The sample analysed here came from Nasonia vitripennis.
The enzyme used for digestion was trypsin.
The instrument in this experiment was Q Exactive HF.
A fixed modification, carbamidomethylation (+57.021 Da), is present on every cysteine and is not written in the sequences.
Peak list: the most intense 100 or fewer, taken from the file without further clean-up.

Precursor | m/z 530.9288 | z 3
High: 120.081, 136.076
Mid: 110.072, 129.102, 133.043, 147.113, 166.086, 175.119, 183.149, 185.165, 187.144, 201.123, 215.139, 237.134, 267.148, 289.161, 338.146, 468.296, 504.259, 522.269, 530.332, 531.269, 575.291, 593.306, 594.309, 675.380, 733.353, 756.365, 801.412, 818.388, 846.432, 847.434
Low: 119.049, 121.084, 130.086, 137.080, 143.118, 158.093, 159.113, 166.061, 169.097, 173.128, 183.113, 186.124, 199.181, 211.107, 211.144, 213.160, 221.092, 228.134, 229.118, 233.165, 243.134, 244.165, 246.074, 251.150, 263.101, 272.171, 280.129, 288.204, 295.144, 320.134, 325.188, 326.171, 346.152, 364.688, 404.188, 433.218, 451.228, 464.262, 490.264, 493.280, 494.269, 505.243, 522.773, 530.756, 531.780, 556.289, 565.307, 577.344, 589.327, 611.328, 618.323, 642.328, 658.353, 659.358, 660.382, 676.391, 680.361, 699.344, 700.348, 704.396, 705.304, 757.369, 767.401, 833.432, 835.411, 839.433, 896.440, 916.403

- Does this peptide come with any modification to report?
  No, none to report.

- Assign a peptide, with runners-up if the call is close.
  EAHLAAYCGKPINF
Certainty: 99%

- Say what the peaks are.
  166.086 is y1 | 280.129 is y2 | 490.264 is y4 | 675.380 is y6 | 835.411 is y7 | 338.146 is b3 | 451.228 is b4 | 522.269 is b5 | 593.306 is b6 | 756.365 is b7 | 916.403 is b8 | 263.101 is y2-NH3 | 658.353 is y6-NH3 | 818.388 is y7-NH3 | 320.134 is b3-H2O | 433.218 is b4-H2O | 504.259 is b5-H2O | 575.291 is b6-H2O | 494.269 is a5 | 565.307 is a6 | 183.149 is internal-PI-CO | 186.124 is internal-GK | 211.144 is internal-PI | 228.134 is internal-IN | 251.150 is internal-HL | 325.188 is internal-PIN | 346.152 is internal-CGK | 110.072 is H immonium | 120.081 is F immonium | 133.043 is C(cam) immonium | 136.076 is Y immonium | 121.084 is F immonium M+1 | 137.080 is Y immonium M+1 | 594.309 is b6 M+1 | 659.358 is y6-NH3 M+1 | 757.369 is b7 M+1

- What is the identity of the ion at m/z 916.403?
  The peak at m/z 916.403 belongs to b8, i.e. the first 8 residues (EAHLAAYC), charge 1+.

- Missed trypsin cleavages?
  Zero missed sites.

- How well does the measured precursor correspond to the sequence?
  Taking 530.9293 as the calculated m/z, the error equals -0.9 ppm.

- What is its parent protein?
  Dihydrolipoyl dehydrogenase (A0A7M7G3F1), residues 495 to 508.